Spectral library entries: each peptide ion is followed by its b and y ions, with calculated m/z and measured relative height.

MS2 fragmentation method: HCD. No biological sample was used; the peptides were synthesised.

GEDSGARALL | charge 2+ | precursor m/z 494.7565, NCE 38
132.102=272 y(1)
187.071=897 b(2)
245.186=56 y(2)
302.098=148 b(3)
316.223=4 y(3)
344.211=19 y(7)²⁺
372.667=5 b(8)²⁺
389.130=20 b(4)
429.209=7 b(9)²⁺
472.324=124 y(4)
517.189=8 b(6)
543.361=185 y(5)
600.383=796 y(6)
673.290=168 b(7)
687.415=1000 y(7)
744.327=127 b(8)
802.442=976 y(8)
857.411=39 b(9)

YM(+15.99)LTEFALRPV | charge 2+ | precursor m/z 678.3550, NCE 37
118.086=6 y(1)
215.139=370 y(2)
311.106=800 b(2)
371.240=184 y(3)
424.190=110 b(3)
484.324=148 y(4)
525.238=28 b(4)
555.361=255 y(5)
596.823=11 y(10)²⁺
702.430=545 y(6)
831.472=524 y(7)
932.520=766 y(8)
1045.604=1000 y(9)
1141.571=6 b(9)
1192.639=15 y(10)

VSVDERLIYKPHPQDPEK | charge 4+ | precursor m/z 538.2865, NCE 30
147.113=101 y(1)
187.108=171 b(2)
276.155=13 y(2)
357.177=26 y(6)²⁺
373.208=379 y(3)
401.203=18 b(4)
474.233=69 y(8)²⁺
538.280=1000 y(9)²⁺
538.293=1000 b(9)²⁺
583.981=167 y(14)³⁺
593.313=49 b(15)³⁺
619.812=26 y(10)²⁺
622.323=108 y(15)³⁺
655.346=300 y(16)³⁺
684.357=833 y(17)³⁺
686.347=19 b(6)
713.346=89 y(6)
719.396=46 b(12)²⁺
850.405=17 y(7)
947.458=25 y(8)

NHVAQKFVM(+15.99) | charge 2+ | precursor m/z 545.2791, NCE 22
166.053=440 y(1)
252.109=1000 b(2)
265.122=179 y(2)
351.178=642 b(3)
412.190=73 y(3)
413.222=53 b(7)²⁺
422.215=117 b(4)
462.756=198 b(8)²⁺
488.258=282 y(8)²⁺
540.285=110 y(4)
550.273=83 b(5)
668.344=145 y(5)
678.368=78 b(6)
739.381=895 y(6)
825.437=107 b(7)
838.449=952 y(7)
924.505=293 b(8)

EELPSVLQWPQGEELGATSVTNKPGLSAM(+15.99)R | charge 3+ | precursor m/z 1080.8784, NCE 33
175.119=123 y(1)
259.092=519 b(2)
372.177=123 b(3)
393.191=33 y(3)
438.242=22 y(8)²⁺
469.229=22 b(4)
480.223=59 y(4)
650.329=23 y(6)
655.330=162 b(6)
689.361=24 y(13)²⁺
747.382=569 y(7)
753.391=43 y(15)²⁺
768.414=55 b(7)
874.454=34 y(17)²⁺
875.477=89 y(8)
896.472=50 b(8)
967.486=110 y(19)²⁺
989.520=71 y(9)
1031.515=84 y(20)²⁺
1080.042=1000 y(21)²⁺
1082.552=68 b(9)
1090.567=146 y(10)
1173.081=263 y(22)²⁺
1189.636=54 y(11)
1237.111=81 y(23)²⁺
1276.668=80 y(12)
1293.653=105 y(24)²⁺
1343.187=36 y(25)²⁺
1364.684=31 b(12)
1377.715=90 y(13)
1386.703=57 y(26)²⁺
1435.229=49 y(27)²⁺
1505.774=108 y(15)
1618.858=52 y(16)

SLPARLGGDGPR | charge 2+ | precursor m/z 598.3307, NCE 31
175.119=72 y(1)
201.123=44 b(2)
272.172=15 y(2)
298.176=4 b(3)
329.193=1000 y(3)
414.228=7 y(8)²⁺
444.220=5 y(4)
498.273=106 y(10)²⁺
501.242=9 y(5)
525.314=24 b(5)
554.815=5 y(11)²⁺
558.263=34 y(6)
638.398=6 b(6)
671.347=51 y(7)
867.468=694 b(9)
924.490=20 b(10)
995.538=7 y(10)
1021.543=14 b(11)

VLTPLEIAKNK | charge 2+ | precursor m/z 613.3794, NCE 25
147.113=44 y(1)
213.160=574 b(2)
261.156=18 y(2)
314.207=422 b(3)
389.251=36 y(3)
456.779=638 y(8)²⁺
460.288=43 y(4)
507.303=1000 y(9)²⁺
563.845=142 y(10)²⁺
573.372=60 y(5)
702.414=73 y(6)
815.499=57 y(7)
912.551=978 y(8)
1013.599=368 y(9)